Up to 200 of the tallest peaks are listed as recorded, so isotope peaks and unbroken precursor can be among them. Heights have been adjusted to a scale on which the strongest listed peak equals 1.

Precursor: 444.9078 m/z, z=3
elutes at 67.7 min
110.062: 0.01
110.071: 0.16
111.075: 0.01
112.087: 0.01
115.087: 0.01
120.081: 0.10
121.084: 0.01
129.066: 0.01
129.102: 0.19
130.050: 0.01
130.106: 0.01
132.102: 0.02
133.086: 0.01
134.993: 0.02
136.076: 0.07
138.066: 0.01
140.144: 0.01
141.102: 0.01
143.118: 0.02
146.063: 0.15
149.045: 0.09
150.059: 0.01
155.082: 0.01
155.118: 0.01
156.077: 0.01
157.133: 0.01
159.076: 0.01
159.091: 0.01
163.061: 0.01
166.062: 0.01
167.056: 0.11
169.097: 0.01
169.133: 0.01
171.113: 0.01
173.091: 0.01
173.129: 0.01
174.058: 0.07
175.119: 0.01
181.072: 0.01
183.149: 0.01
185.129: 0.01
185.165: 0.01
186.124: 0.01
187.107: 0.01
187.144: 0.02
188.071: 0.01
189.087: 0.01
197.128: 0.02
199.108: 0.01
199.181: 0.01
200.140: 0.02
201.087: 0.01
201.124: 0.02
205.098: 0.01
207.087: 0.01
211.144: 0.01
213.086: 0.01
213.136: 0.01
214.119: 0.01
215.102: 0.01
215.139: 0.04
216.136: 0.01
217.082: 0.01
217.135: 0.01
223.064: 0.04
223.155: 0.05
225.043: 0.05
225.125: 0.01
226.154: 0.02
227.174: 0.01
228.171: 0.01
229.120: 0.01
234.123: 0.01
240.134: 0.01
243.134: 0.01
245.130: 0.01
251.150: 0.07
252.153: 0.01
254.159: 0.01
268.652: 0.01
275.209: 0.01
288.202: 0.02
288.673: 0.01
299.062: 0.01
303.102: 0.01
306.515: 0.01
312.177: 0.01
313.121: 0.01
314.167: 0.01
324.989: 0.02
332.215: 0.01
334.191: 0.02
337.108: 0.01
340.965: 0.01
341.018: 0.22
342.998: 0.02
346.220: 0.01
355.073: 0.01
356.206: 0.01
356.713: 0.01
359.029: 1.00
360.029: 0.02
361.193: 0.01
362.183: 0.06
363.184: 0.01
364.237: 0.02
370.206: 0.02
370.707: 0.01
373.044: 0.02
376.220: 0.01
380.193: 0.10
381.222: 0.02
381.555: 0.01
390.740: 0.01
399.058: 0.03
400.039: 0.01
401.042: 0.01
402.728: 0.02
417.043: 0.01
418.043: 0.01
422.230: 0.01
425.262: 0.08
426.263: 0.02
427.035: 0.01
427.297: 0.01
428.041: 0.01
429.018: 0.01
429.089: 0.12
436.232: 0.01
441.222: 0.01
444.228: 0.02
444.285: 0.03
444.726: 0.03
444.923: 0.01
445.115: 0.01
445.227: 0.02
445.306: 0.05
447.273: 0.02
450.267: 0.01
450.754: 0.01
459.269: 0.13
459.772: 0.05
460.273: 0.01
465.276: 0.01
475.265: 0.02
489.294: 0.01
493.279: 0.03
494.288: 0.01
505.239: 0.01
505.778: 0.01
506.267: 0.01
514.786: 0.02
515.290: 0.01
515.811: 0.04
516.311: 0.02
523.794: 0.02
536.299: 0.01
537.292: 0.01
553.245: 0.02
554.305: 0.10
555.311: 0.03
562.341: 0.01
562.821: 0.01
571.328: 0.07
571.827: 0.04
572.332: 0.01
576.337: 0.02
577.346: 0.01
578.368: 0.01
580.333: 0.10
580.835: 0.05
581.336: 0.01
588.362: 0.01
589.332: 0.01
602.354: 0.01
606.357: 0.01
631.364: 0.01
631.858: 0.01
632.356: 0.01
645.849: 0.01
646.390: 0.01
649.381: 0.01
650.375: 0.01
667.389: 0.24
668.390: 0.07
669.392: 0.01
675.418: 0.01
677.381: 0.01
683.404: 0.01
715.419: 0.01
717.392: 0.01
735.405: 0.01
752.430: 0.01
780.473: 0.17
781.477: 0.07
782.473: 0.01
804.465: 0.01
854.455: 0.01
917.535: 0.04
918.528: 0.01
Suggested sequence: (+42.01)-MELHILEHRL (very high)
PTMs: acetylation on the N-terminus
Chemical formula: C59H97N17O16S
Calculated monoisotopic mass: 1331.7020 Da
Precursor error: -0.3 ppm
Cleavages seen: 9 of 9
Protein's organism: Homo sapiens
Precursor neutral mass: 1331.702 Da
Order not fixed by the main ion series: none
Fragment ions:
y1 +L	132.10
y2 +R	288.20
y3 +H	425.26
y3^2	213.14
y4 +E	554.31
y5 +L	667.39
y6 +I	780.47
y6^2	390.74
y7 +H	917.54
y7^2	459.27
y7^3	306.52
y8^2 +L	515.81
y9^2 +E	580.33
b1 +(+42.01)-M	174.06
b2 +E	303.10
b4 +LH	553.25
y4-H2O	536.30
y4-H2O^2	268.65
y5-H2O	649.38
y7-H2O^2	450.27
y7-NH3^2	450.75
y9-H2O^2	571.33
a1	146.06
ELH-H2O internal	362.18
LHI internal	364.24
ELH internal	380.19
ELHI internal	493.28
Imm-H	110.07
Imm-R-NH3	112.09
Imm-H M+1	111.08
ELH-H2O internal M+1	363.18
y3 M+1	426.26
y7^2 M+1	459.77
y7^2 M+2	460.27
y8^2 M+1	516.31
y4 M+1	555.31
y9-H2O^2 M+1	571.83
y9-H2O^2 M+2	572.33
y9^2 M+1	580.84
y9^2 M+2	581.34
y5 M+1	668.39
y5 M+2	669.39
y6 M+1	781.48
y6 M+2	782.47

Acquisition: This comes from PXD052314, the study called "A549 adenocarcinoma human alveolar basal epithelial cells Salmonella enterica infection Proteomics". Organisms in this study: Escherichia coli and Homo sapiens. Recorded for this sample: strain: A549; material: cells. Digestion enzyme: none used. Acquired on Orbitrap Exploris 480 with HCD.